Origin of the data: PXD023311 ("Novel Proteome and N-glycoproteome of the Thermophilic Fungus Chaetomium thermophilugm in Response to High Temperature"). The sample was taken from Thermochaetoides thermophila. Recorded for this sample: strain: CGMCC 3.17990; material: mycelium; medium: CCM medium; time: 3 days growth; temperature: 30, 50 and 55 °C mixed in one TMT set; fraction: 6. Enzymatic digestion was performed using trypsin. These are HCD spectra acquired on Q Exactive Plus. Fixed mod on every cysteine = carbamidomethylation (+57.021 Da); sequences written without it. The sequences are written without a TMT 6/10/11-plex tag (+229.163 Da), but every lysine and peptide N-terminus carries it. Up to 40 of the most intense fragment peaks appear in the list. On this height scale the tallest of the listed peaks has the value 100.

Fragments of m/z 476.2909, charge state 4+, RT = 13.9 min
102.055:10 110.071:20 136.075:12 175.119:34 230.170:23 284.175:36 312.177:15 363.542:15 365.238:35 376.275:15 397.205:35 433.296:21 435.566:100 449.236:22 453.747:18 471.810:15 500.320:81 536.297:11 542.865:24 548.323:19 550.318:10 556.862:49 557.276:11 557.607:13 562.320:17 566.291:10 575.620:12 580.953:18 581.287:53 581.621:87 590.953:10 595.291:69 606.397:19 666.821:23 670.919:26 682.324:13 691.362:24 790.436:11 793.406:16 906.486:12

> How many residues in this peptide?
Residues: 13.

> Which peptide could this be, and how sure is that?
KNLGAGIVELHHR 99%

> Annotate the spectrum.
500.320  b6++
556.862  b7++
175.119  y1
670.919  b9++
691.362  y5
230.170  intact tag
449.236  y3
110.071  imm(H)
606.397  b8++
562.320  y4
312.177  y2
471.810  b5++
790.436  y6
102.055  imm(E)

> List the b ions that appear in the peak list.
b5, b6, b7, b8 and b9.

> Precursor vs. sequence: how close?
Calc. m/z 476.2914, error -1.0 ppm.